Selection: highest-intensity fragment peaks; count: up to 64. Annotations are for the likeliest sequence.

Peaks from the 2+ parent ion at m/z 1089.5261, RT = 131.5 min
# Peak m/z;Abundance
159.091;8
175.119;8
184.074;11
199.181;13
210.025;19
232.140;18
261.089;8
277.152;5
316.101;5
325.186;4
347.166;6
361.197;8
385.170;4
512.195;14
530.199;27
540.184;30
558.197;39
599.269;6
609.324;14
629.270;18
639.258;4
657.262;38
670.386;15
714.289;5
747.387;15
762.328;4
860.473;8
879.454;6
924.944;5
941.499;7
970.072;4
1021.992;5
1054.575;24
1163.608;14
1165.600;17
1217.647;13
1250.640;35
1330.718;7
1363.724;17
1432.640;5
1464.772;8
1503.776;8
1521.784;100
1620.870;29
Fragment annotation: [(175.119, "y1+ +R"), (747.387, "y5+"), (860.473, "y6+ +L"), (1163.608, "y9+ +TAM"), (1250.640, "y10+ +S"), (1363.724, "y11+ +L"), (1464.772, "y12+ +T"), (1521.784, "y13+ +G"), (1620.870, "y14+ +V"), (879.454, "y15++ +H"), (558.197, "b5+"), (657.262, "b6+ +V"), (714.289, "b7+ +G"), (1503.776, "y13-H2O+"), (316.101, "b3-H2O+"), (540.184, "b5-H2O+"), (639.258, "b6-H2O+"), (629.270, "a6+"), (159.091, "immonium W")]
Ranking:
  DSMSHVGTLSTAMLWLWSR, confident
Modifications: none
Chemical formula: C96H148N26O28S2
Precursor mass error: -1.0 ppm
Explained intensity: 60%
Source protein: Sulfhydryl oxidase (LOC106584316, A0A1S3PBL0)
Location: 468-486
Precursor neutral mass: 2177.038 Da

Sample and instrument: The sample was sourced from Salmo salar. Experimental condition: material: blood plasma. The peptides result from digestion with trypsin. Recorded on Q Exactive.